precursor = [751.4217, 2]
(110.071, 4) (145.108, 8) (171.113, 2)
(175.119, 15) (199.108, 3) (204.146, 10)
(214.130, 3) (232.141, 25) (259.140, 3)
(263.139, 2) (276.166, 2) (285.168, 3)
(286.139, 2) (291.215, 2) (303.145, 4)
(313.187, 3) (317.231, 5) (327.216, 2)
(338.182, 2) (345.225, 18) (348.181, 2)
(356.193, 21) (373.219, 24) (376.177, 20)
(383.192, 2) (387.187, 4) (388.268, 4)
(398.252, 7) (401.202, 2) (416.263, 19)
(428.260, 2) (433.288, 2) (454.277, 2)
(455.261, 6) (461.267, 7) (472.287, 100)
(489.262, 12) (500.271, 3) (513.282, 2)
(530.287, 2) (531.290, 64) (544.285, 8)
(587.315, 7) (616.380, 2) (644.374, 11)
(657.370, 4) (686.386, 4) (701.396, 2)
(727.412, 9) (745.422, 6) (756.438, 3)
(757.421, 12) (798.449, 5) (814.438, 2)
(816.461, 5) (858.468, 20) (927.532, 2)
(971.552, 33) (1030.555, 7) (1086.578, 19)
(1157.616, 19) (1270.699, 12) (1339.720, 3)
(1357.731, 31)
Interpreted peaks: 175.119 = y1 +R, 276.166 = y2 +T, 373.219 = y3 +P, 472.287 = y4 +V, 587.315 = y5 +D, 686.386 = y6 +V, 757.421 = y7 +A, 858.468 = y8 +T, 971.552 = y9 +L, 1086.578 = y10 +D, 1157.616 = y11 +A, 1270.699 = y12 +L, 232.141 = b1 +(+144.10)-S, 345.225 = b2 +L, 416.263 = b3 +A, 531.290 = b4 +D, 644.374 = b5 +L, 745.422 = b6 +T, 816.461 = b7 +A, 1030.555 = b9 +VD, 259.140 = y2-NH3, 356.193 = y3-NH3, 454.277 = y4-H2O, 455.261 = y4-NH3, 327.216 = b2-H2O, 398.252 = b3-H2O, 513.282 = b4-H2O, 727.412 = b6-H2O, 798.449 = b7-H2O, 204.146 = a1, 317.231 = a2, 388.268 = a3, 616.380 = a5, 171.113 = internal AV, 199.108 = internal PT, 286.139 = internal AVD, 387.187 = internal TAVD, 401.202 = internal ADLT, 145.108 = intact tag
Ranked matches:
#1 (+144.10)-SLADLTAVDVPTR: 99%
Mods: an iTRAQ 4-plex tag on the N-terminus
Elemental formula: C62[13C]3H112N17[15N]O22
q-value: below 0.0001
Protein match: NADH dehydrogenase [ubiquinone] iron-sulfur protein 3, mitochondrial (Ndufs3, Q9DCT2)
Position in protein: 109-121
Taxon: Mus musculus
Residues whose order the peaks leave open: none

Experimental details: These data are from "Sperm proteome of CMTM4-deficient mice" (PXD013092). The sample derives from Mus musculus. The sample: material: sperm; itraq mix: Cmtm4 knockout and wild type. The protein sample was treated with trypsin for digestion. Data were collected on Q Exactive.